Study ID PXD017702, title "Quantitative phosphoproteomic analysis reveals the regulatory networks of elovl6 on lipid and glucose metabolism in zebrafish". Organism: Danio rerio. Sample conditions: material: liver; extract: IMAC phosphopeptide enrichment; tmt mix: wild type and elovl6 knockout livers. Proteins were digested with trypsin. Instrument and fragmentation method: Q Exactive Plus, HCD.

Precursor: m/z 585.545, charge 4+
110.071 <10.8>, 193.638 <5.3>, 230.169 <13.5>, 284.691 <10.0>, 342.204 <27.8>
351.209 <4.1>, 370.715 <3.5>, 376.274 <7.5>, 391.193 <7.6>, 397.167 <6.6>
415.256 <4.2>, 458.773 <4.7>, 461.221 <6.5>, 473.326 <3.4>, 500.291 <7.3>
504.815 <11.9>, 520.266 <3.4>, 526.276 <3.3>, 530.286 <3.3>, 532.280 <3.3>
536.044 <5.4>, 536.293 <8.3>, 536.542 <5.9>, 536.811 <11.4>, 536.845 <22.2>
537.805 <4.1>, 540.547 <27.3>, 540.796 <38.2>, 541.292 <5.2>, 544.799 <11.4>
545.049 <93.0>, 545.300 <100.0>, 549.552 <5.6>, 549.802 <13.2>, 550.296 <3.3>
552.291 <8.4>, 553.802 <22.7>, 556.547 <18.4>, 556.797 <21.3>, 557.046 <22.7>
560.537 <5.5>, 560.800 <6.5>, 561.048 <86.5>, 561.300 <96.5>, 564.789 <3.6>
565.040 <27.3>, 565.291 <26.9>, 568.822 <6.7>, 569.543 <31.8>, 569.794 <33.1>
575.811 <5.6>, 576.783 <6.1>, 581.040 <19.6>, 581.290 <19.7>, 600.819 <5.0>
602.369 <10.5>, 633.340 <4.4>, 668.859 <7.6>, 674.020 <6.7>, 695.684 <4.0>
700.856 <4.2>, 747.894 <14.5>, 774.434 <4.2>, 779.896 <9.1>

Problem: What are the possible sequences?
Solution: [+229.1629]-RLS[+79.9663]DGTAEHM[+15.9949]SARPEK[+229.1629]
Certainty: confident
Not ruled out: none

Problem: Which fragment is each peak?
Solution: 561.300 p-H3PO4^4 iso1 | 561.048 p-H3PO4^4 | 569.794 p-CH4SO^4 iso1 | 569.543 p-CH4SO^4 | 342.204 b4-H3PO4^2 | 581.290 p-NH3^4 | 581.040 p-H2O^4 | 747.894 y12-CH4SO^2 | 230.169 tag ion | 110.071 imm. H | 602.369 y3 | 284.691 b3-H3PO4^2 | 779.896 y12^2 | 391.193 b4^2 | 668.859 y10-CH4SO^2 | 376.274 y1 | 568.822 y8-CH4SO^2 | 461.221 b6-H2O^2 | 193.638 b1^2 | 600.819 y8^2 | 458.773 y6^2 | 700.856 y10^2 | 415.256 y5^2 | 370.715 b5-H3PO4^2 | 520.266 y12^3

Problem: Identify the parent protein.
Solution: Uncharacterized protein gpsm3 (gpsm3, A0AC58HLJ7), residues 116 to 131.

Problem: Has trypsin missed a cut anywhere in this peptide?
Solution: Yes, 1: after R1.

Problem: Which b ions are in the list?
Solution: b1 and b4.

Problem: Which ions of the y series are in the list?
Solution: y1, y3, y5, y6, y8, y10 and y12.